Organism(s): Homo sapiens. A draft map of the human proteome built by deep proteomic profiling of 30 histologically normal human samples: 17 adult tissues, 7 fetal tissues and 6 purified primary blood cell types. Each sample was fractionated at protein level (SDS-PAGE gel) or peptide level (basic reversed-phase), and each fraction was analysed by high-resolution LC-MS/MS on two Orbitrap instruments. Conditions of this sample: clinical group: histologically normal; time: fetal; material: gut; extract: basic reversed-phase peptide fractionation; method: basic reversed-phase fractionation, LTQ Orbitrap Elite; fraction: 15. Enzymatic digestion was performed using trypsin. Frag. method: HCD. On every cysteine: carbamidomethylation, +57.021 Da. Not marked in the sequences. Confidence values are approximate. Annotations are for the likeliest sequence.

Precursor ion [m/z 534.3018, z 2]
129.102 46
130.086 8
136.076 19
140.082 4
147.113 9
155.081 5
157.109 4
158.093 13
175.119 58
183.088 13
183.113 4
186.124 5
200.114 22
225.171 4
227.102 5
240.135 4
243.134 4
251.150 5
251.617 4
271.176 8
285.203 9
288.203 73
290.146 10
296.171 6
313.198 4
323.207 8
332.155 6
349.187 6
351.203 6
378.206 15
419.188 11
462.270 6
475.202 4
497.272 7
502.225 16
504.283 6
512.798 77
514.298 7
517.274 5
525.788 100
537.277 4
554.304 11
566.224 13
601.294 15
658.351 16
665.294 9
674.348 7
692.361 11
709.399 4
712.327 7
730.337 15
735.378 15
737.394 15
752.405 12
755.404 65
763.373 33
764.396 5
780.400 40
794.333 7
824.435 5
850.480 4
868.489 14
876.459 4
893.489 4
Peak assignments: y1 175.12, y2 288.20, y4 514.30, y6 658.35, y7 755.40, y7^2+ 378.21, y8 868.49, b1 200.11, b2 313.20, b5 554.30, b7 780.40, b8 893.49, y1-H2O 157.11, y1-NH3 158.09, y2-NH3 271.18, y4-NH3 497.27, y7-H2O 737.39, y8-H2O 850.48, b2-NH3 296.17, b5-NH3 537.28, b7-NH3 763.37, b8-NH3 876.46, a2 285.20, a7 752.41, precursor-NH3^2+ 525.79, int. PG 155.08, int. PE 227.10, int. EI 243.13
Best match: [Carbamyl]-RIPGSPEIR, 0.99
Modified residues: carbamylation on the N-terminus | Elemental formula: C45H78N16O14 | Calculated monoisotopic mass: 1066.5883 Da | Precursor mass error: +0.7 ppm | Share of listed intensity explained: 58% | Source protein: Insulin-like growth factor-binding protein 1 (IGFBP1, P08833) | Residues: 238-246 | Protein's organism: Homo sapiens | Residues the ladder does not order: G4-S5, P6-E7